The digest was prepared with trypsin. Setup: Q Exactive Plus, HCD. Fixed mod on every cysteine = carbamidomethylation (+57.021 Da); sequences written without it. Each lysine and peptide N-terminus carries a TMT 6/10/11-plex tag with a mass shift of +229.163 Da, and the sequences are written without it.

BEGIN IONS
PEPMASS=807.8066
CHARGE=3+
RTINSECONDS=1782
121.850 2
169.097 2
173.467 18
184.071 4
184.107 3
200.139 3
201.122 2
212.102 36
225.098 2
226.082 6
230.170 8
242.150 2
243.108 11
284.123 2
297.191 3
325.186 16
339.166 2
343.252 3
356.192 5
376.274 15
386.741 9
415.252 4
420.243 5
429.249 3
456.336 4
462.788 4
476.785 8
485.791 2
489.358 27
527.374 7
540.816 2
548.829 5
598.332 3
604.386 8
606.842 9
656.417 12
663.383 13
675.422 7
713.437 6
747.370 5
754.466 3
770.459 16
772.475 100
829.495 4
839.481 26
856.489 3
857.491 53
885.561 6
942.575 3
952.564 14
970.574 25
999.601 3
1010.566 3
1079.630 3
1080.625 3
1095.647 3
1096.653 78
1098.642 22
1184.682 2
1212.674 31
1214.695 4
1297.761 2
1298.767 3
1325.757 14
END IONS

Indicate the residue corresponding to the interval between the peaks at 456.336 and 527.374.
The gap comes to 71.038. The residue that fits is alanine (A), residue mass 71.037.

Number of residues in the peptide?
19 residues.

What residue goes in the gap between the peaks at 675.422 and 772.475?
The gap equals 97.053 and corresponds to proline (P), which has a residue mass of 97.053.

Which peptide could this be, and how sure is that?
IIAEGGSIQNIPNIPADIK [99%]

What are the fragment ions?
{"376.27": "y1 +K", "489.36": "y2 +I", "604.39": "y3 +D", "675.42": "y4 +A", "772.48": "y5 +P", "386.74": "y5(2+)", "885.56": "y6 +I", "999.60": "y7 +N", "1096.65": "y8 +P", "548.83": "y8(2+)", "343.25": "b1 +I", "456.34": "b2 +I", "527.37": "b3 +A", "656.42": "b4 +E", "713.44": "b5 +G", "770.46": "b6 +G", "857.49": "b7 +S", "970.57": "b8 +I", "1098.64": "b9 +Q", "1212.67": "b10 +N", "1325.76": "b11 +I", "754.47": "y5-H2O", "1079.63": "y8-NH3", "839.48": "b7-H2O", "952.56": "b8-H2O", "1080.63": "b9-H2O", "829.50": "a7", "942.58": "a8", "1184.68": "a10", "1297.76": "a11", "169.10": "internal PA", "184.11": "internal PN-CO", "201.12": "internal SI", "212.10": "internal PN", "242.15": "internal IQ", "243.11": "internal QN", "284.12": "internal PAD", "325.19": "internal NIP", "356.19": "internal IQN", "230.17": "cleaved tag", "1298.77": "a11 13C"}

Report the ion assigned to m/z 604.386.
The m/z 604.386 peak is y3, meaning the last 3 residues (DIK), charge 1+.

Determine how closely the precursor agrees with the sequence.
We calculate m/z 807.8088, so the error is -2.7 ppm.